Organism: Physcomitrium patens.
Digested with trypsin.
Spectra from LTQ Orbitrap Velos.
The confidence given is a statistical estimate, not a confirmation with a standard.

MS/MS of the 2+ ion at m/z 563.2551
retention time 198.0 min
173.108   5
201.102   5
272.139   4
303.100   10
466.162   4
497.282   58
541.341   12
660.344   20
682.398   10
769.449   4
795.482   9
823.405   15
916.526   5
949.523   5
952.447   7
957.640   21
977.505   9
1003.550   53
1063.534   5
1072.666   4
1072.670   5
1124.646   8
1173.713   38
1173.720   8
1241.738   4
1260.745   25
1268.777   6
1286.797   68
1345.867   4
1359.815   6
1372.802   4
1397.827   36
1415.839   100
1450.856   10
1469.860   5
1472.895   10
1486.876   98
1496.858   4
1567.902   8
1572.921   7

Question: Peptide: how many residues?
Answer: Length: 9 residues.

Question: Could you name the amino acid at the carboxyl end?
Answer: R, that is, arginine.

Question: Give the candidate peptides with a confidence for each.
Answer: (ac)-MEYYPAPGR
Match confidence: 99%

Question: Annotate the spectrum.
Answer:
303.100,b_2
466.162,b_3
497.282,y_5
660.344,y_6
823.405,y_7
952.447,y_8

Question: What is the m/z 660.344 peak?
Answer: The ion observed at m/z 660.344 is y_6. It represents the last 6 residues (YPAPGR), charge 1+.

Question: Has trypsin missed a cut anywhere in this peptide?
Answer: Missed sites: 0.

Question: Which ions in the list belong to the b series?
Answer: b2 and b3.

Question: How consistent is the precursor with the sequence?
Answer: Error -0.4 ppm vs. calculated m/z 563.2553.